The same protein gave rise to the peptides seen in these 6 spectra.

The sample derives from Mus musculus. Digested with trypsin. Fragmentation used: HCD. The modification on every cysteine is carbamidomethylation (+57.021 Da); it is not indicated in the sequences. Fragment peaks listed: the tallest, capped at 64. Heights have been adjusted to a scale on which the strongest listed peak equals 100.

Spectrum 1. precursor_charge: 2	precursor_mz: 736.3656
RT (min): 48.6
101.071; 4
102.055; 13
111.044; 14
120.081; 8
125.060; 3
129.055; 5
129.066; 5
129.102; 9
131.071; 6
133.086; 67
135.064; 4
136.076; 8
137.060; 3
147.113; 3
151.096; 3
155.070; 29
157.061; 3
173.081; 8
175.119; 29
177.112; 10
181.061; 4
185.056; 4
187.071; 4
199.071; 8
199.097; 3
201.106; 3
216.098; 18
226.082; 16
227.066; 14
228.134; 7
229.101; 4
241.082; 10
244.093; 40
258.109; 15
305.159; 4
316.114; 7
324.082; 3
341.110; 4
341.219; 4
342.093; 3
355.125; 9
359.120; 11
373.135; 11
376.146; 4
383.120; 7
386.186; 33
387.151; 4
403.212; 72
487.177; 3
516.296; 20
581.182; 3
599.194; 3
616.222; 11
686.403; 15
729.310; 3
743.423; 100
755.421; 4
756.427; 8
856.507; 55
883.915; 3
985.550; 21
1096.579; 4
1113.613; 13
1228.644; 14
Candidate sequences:
* NEDQEIGGIIPMR	99%
Peak assignments:
101.071; 4 immonium Q
102.055; 13 immonium E
111.044; 14 ?
120.081; 8 ?
125.060; 3 ?
129.055; 5 ?
129.066; 5 ?
129.102; 9 ?
131.071; 6 ?
133.086; 67 ?
135.064; 4 ?
136.076; 8 ?
137.060; 3 ?
147.113; 3 ?
151.096; 3 ?
155.070; 29 ?
157.061; 3 ?
173.081; 8 ?
175.119; 29 y1
177.112; 10 ?
181.061; 4 ?
185.056; 4 ?
187.071; 4 ?
199.071; 8 ?
199.097; 3 ?
201.106; 3 internal-PM-CO
216.098; 18 a2
226.082; 16 b2-H2O
227.066; 14 b2-NH3
228.134; 7 internal-IGG
229.101; 4 internal-PM
241.082; 10 ?
244.093; 40 b2
258.109; 15 internal-QE
305.159; 4 ?
316.114; 7 ?
324.082; 3 ?
341.110; 4 b3-H2O
341.219; 4 internal-IGGI
342.093; 3 b3-NH3
355.125; 9 internal-EDQ-H2O
359.120; 11 b3
373.135; 11 internal-EDQ
376.146; 4 ?
383.120; 7 ?
386.186; 33 y3-NH3
387.151; 4 ?
403.212; 72 y3
487.177; 3 b4
516.296; 20 y4
581.182; 3 ?
599.194; 3 b5-NH3
616.222; 11 b5
686.403; 15 y6
729.310; 3 b6
743.423; 100 y7
755.421; 4 ?
756.427; 8 ?
856.507; 55 y8
883.915; 3 ?
985.550; 21 y9
1096.579; 4 y10-NH3
1113.613; 13 y10
1228.644; 14 y11

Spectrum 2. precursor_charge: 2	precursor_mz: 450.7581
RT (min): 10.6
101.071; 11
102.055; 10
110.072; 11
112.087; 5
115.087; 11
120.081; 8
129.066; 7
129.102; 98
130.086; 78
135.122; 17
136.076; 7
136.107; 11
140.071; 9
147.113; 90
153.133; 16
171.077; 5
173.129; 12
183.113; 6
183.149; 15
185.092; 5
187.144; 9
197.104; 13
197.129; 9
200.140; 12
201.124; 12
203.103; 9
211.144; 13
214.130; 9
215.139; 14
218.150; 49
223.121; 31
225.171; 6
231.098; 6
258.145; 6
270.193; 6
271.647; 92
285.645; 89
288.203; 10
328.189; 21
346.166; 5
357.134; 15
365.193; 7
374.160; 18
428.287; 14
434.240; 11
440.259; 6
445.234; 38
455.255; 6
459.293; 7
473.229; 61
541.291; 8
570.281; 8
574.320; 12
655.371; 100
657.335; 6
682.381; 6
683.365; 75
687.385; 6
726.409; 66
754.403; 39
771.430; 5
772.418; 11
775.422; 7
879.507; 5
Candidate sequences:
* GRCVPLAK	99%
Peak assignments:
101.071; 11 ?
102.055; 10 ?
110.072; 11 ?
112.087; 5 immonium R-NH3
115.087; 11 ?
120.081; 8 ?
129.066; 7 ?
129.102; 98 y1-H2O
130.086; 78 y1-NH3
135.122; 17 ?
136.076; 7 ?
136.107; 11 ?
140.071; 9 ?
147.113; 90 y1
153.133; 16 ?
171.077; 5 ?
173.129; 12 ?
183.113; 6 ?
183.149; 15 internal-PL-CO
185.092; 5 ?
187.144; 9 ?
197.104; 13 b2-NH3
197.129; 9 internal-VP
200.140; 12 y2-H2O
201.124; 12 y2-NH3
203.103; 9 ?
211.144; 13 internal-PL
214.130; 9 b2
215.139; 14 ?
218.150; 49 y2
223.121; 31 ?
225.171; 6 ?
231.098; 6 ?
258.145; 6 ?
270.193; 6 ?
271.647; 92 ?
285.645; 89 b5²⁺
288.203; 10 ?
328.189; 21 ?
346.166; 5 a3
357.134; 15 b3-NH3
365.193; 7 ?
374.160; 18 b3
428.287; 14 y4
434.240; 11 ?
440.259; 6 ?
445.234; 38 a4
455.255; 6 ?
459.293; 7 ?
473.229; 61 b4
541.291; 8 ?
570.281; 8 b5
574.320; 12 ?
655.371; 100 a6
657.335; 6 ?
682.381; 6 ?
683.365; 75 b6
687.385; 6 y6
726.409; 66 a7
754.403; 39 b7
771.430; 5 ?
772.418; 11 ?
775.422; 7 ?
879.507; 5 ?

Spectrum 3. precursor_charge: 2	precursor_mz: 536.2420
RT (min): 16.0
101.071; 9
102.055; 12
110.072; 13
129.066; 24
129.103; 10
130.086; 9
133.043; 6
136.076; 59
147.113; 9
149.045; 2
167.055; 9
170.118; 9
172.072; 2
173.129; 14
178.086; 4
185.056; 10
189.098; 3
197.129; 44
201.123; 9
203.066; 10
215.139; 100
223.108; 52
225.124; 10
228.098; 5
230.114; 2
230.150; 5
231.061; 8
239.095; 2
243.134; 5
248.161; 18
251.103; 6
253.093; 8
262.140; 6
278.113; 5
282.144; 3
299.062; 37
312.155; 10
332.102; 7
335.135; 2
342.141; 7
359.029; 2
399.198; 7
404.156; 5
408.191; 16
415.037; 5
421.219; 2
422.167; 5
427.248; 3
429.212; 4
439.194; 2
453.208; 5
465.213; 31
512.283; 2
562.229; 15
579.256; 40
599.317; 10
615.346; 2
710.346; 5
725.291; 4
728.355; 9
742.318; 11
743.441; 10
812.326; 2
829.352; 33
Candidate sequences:
* EISYNGCTK	99%
Peak assignments:
101.071; 9 ?
102.055; 12 a1
110.072; 13 ?
129.066; 24 ?
129.103; 10 y1-H2O
130.086; 9 y1-NH3
133.043; 6 immonium C(cam)
136.076; 59 immonium Y
147.113; 9 y1
149.045; 2 ?
167.055; 9 ?
170.118; 9 ?
172.072; 2 internal-NG
173.129; 14 internal-IS-CO
178.086; 4 ?
185.056; 10 ?
189.098; 3 ?
197.129; 44 ?
201.123; 9 internal-IS
203.066; 10 ?
215.139; 100 a2
223.108; 52 internal-SY-CO
225.124; 10 b2-H2O
228.098; 5 ?
230.114; 2 ?
230.150; 5 y2-H2O
231.061; 8 ?
239.095; 2 ?
243.134; 5 b2
248.161; 18 y2
251.103; 6 internal-SY
253.093; 8 ?
262.140; 6 ?
278.113; 5 internal-YN
282.144; 3 ?
299.062; 37 ?
312.155; 10 b3-H2O
332.102; 7 internal-NGC
335.135; 2 internal-YNG
342.141; 7 ?
359.029; 2 ?
399.198; 7 ?
404.156; 5 ?
408.191; 16 y3
415.037; 5 ?
421.219; 2 ?
422.167; 5 internal-SYNG
427.248; 3 ?
429.212; 4 ?
439.194; 2 ?
453.208; 5 ?
465.213; 31 y4
512.283; 2 ?
562.229; 15 y5-NH3
579.256; 40 y5
599.317; 10 ?
615.346; 2 ?
710.346; 5 ?
725.291; 4 y6-NH3
728.355; 9 ?
742.318; 11 y6
743.441; 10 ?
812.326; 2 y7-NH3
829.352; 33 y7

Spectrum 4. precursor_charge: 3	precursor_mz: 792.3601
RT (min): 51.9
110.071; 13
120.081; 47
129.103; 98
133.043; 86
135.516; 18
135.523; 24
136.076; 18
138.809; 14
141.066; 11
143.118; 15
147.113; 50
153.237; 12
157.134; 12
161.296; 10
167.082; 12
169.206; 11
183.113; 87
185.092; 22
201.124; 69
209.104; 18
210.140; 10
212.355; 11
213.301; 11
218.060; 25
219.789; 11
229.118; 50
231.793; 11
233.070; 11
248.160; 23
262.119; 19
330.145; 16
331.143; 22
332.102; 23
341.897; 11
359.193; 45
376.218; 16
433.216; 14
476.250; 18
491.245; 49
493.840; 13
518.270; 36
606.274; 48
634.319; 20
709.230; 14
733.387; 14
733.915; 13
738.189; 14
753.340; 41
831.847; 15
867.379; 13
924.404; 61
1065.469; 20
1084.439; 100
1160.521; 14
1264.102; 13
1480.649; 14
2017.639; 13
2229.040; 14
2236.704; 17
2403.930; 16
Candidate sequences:
* LDPSYKGTVCGLCGNFDDQTK	99%
Peak assignments:
110.071; 13 ?
120.081; 47 immonium F
129.103; 98 y1-H2O
133.043; 86 immonium C(cam)
135.516; 18 ?
135.523; 24 ?
136.076; 18 immonium Y
138.809; 14 ?
141.066; 11 ?
143.118; 15 ?
147.113; 50 y1
153.237; 12 ?
157.134; 12 ?
161.296; 10 ?
167.082; 12 internal-PS-H2O
169.206; 11 ?
183.113; 87 ?
185.092; 22 internal-PS
201.124; 69 a2
209.104; 18 ?
210.140; 10 ?
212.355; 11 ?
213.301; 11 ?
218.060; 25 internal-CG
219.789; 11 ?
229.118; 50 b2
231.793; 11 ?
233.070; 11 ?
248.160; 23 y2
262.119; 19 internal-NF
330.145; 16 ?
331.143; 22 internal-CGL
332.102; 23 internal-CGN
341.897; 11 ?
359.193; 45 y3-NH3
376.218; 16 y3
433.216; 14 ?
476.250; 18 internal-PSYK
491.245; 49 y4
493.840; 13 ?
518.270; 36 ?
606.274; 48 y5
634.319; 20 internal-PSYKGT
709.230; 14 ?
733.387; 14 ?
733.915; 13 ?
738.189; 14 ?
753.340; 41 y6
831.847; 15 ?
867.379; 13 y7
924.404; 61 y8
1065.469; 20 y19-NH3²⁺
1084.439; 100 y9
1160.521; 14 ?
1264.102; 13 ?
1480.649; 14 ?
2017.639; 13 ?
2229.040; 14 ?
2236.704; 17 ?
2403.930; 16 ?

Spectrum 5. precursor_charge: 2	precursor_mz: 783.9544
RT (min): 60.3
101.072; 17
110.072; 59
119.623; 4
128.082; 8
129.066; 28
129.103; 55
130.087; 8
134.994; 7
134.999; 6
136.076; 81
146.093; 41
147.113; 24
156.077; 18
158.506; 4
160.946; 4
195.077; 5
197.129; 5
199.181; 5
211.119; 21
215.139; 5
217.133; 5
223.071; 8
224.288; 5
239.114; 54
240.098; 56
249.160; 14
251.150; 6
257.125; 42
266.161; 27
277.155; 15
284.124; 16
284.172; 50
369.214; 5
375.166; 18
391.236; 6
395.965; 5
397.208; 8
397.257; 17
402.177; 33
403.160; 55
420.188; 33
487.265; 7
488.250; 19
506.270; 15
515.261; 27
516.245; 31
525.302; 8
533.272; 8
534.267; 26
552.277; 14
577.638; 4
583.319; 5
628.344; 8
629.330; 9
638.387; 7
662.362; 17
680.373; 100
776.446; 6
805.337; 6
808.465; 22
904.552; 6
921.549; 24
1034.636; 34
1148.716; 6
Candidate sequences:
* QQYIILKPGEIHK	99%
Peak assignments:
101.072; 17 a1
110.072; 59 immonium H
119.623; 4 ?
128.082; 8 ?
129.066; 28 ?
129.103; 55 y1-H2O
130.087; 8 y1-NH3
134.994; 7 ?
134.999; 6 ?
136.076; 81 immonium Y
146.093; 41 ?
147.113; 24 y1
156.077; 18 ?
158.506; 4 ?
160.946; 4 ?
195.077; 5 ?
197.129; 5 ?
199.181; 5 ?
211.119; 21 ?
215.139; 5 ?
217.133; 5 ?
223.071; 8 ?
224.288; 5 ?
239.114; 54 b2-H2O
240.098; 56 b2-NH3
249.160; 14 internal-YI-CO
251.150; 6 internal-IH
257.125; 42 b2
266.161; 27 y2-H2O
277.155; 15 internal-YI
284.124; 16 internal-PGE
284.172; 50 y2
369.214; 5 ?
375.166; 18 ?
391.236; 6 ?
395.965; 5 ?
397.208; 8 internal-PGEI
397.257; 17 y3
402.177; 33 b3-H2O
403.160; 55 b3-NH3
420.188; 33 b3
487.265; 7 ?
488.250; 19 ?
506.270; 15 ?
515.261; 27 b4-H2O
516.245; 31 b4-NH3
525.302; 8 ?
533.272; 8 b4
534.267; 26 internal-PGEIH
552.277; 14 ?
577.638; 4 ?
583.319; 5 y5
628.344; 8 b5-H2O
629.330; 9 b5-NH3
638.387; 7 ?
662.362; 17 y6-H2O
680.373; 100 y6
776.446; 6 ?
805.337; 6 ?
808.465; 22 y7
904.552; 6 ?
921.549; 24 y8
1034.636; 34 y9
1148.716; 6 ?

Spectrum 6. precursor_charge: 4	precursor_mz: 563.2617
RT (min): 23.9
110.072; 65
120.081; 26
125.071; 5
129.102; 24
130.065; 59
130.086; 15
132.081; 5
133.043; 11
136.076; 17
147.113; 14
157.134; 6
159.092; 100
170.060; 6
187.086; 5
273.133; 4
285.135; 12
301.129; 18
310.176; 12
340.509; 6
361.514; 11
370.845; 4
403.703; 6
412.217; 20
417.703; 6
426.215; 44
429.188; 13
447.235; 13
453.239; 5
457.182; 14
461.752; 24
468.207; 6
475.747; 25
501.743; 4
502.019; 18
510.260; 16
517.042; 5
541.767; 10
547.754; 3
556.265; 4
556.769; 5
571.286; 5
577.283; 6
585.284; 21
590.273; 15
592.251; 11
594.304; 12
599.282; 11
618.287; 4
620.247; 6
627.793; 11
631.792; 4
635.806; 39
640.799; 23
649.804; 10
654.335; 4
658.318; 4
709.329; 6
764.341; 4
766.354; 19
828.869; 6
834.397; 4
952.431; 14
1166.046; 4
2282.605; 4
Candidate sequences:
* EARSRNHVCSTWGDFHYK	99%
Peak assignments:
110.072; 65 immonium H
120.081; 26 immonium F
125.071; 5 ?
129.102; 24 y1-H2O
130.065; 59 ?
130.086; 15 y1-NH3
132.081; 5 ?
133.043; 11 immonium C(cam)
136.076; 17 immonium Y
147.113; 14 y1
157.134; 6 ?
159.092; 100 immonium W
170.060; 6 ?
187.086; 5 ?
273.133; 4 internal-HY-CO
285.135; 12 internal-FH
301.129; 18 internal-HY
310.176; 12 y2
340.509; 6 ?
361.514; 11 ?
370.845; 4 b9³⁺
403.703; 6 ?
412.217; 20 ?
417.703; 6 b7-NH3²⁺
426.215; 44 b7²⁺
429.188; 13 ?
447.235; 13 y3
453.239; 5 ?
457.182; 14 internal-GDFH
461.752; 24 ?
468.207; 6 y7-NH3²⁺
475.747; 25 b8²⁺
501.743; 4 ?
502.019; 18 ?
510.260; 16 ?
517.042; 5 ?
541.767; 10 ?
547.754; 3 ?
556.265; 4 ?
556.769; 5 ?
571.286; 5 ?
577.283; 6 y4-NH3
585.284; 21 ?
590.273; 15 b10-H2O²⁺
592.251; 11 ?
594.304; 12 y4
599.282; 11 b10²⁺
618.287; 4 ?
620.247; 6 ?
627.793; 11 ?
631.792; 4 ?
635.806; 39 ?
640.799; 23 b11-H2O²⁺
649.804; 10 b11²⁺
654.335; 4 ?
658.318; 4 ?
709.329; 6 y5
764.341; 4 ?
766.354; 19 y6
828.869; 6 b14²⁺
834.397; 4 b7-NH3
952.431; 14 y7
1166.046; 4 ?
2282.605; 4 ?

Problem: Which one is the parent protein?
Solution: Mucin-2 (Muc2, Q80Z19).